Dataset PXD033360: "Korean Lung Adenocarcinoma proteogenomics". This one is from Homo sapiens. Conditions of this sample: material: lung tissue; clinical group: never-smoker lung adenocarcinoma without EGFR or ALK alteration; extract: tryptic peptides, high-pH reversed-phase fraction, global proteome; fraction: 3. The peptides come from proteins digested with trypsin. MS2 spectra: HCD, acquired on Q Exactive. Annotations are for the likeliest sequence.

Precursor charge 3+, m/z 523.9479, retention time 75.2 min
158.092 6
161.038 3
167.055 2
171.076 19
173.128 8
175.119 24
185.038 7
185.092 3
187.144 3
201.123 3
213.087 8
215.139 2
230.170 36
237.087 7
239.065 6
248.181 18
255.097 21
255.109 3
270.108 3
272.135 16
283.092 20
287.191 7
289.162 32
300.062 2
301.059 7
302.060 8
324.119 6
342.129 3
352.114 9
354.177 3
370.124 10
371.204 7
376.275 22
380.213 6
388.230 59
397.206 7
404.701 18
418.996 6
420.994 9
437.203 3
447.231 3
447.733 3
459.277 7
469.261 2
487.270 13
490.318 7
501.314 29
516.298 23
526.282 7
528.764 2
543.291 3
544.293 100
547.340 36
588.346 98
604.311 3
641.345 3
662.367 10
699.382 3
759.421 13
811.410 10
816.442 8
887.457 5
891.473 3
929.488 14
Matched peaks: y1 at 376.275 | y2 at 490.318 | y3 at 547.340 | y4 at 662.367 | y5 at 759.421 | y5²⁺ at 380.213 | y6 at 816.442 | y7 at 929.488 | b1 at 287.191 | b3 at 487.270 | b4 at 544.293 | b5 at 641.345 | b7 at 811.410 | y5-H2O²⁺ at 371.204 | b3-H2O at 469.261 | b4-H2O at 526.282 | a3 at 459.277 | a4 at 516.298 | int. GPD at 270.108 | tag ion at 230.170
First choice: [TMT6plex]-GP[Oxidation]SGPP[Oxidation]GPDGNK[TMT6plex]
Certainty: moderate
Observed mass: 1568.822 Da